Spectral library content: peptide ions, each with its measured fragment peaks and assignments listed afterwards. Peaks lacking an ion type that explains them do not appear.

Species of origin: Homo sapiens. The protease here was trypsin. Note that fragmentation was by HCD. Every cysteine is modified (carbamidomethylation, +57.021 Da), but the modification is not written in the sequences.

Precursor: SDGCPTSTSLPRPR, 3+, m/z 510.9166
mz=133.043 y=8.22 assignment=imm C(cam)
mz=171.113 y=2.13 assignment=internal-PT-CO
mz=175.071 y=7.29 assignment=a2
mz=190.065 y=2.17 assignment=internal-GC-CO
mz=199.108 y=1.89 assignment=internal-PT
mz=203.066 y=12.38 assignment=b2
mz=218.060 y=3.07 assignment=internal-GC
mz=260.086 y=4.68 assignment=b3
mz=272.171 y=1.73 assignment=y2
mz=392.123 y=3.20 assignment=a4
mz=420.118 y=2.78 assignment=b4
mz=457.265 y=3.86 assignment=y8^2+
mz=507.788 y=6.56 assignment=y9^2+
mz=525.324 y=3.01 assignment=y4
mz=547.311 y=6.22 assignment=y10-H2O^2+
mz=556.314 y=100.00 assignment=y10^2+
mz=636.330 y=3.38 assignment=y11^2+
mz=664.840 y=17.33 assignment=y12^2+
mz=722.357 y=1.92 assignment=y13^2+
How sure: confident, 99%

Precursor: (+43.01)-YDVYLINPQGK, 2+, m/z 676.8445
mz=101.071 y=9.30 assignment=imm Q
mz=129.102 y=42.55 assignment=y1-H2O
mz=136.076 y=48.13 assignment=imm Y
mz=147.112 y=10.39 assignment=y1
mz=179.082 y=27.96 assignment=a1
mz=187.108 y=100.00 assignment=y2-NH3
mz=204.135 y=8.84 assignment=y2
mz=207.076 y=37.25 assignment=b1
mz=226.117 y=8.96 assignment=internal-PQ
mz=322.103 y=97.37 assignment=b2
mz=393.178 y=35.45 assignment=a3
mz=421.171 y=84.96 assignment=b3
mz=429.246 y=82.74 assignment=y4
mz=543.289 y=61.12 assignment=y5
mz=584.235 y=47.96 assignment=b4
mz=656.372 y=48.82 assignment=y6
mz=697.316 y=8.12 assignment=b5
mz=769.457 y=45.77 assignment=y7
mz=932.519 y=76.09 assignment=y8
How sure: confident, 99%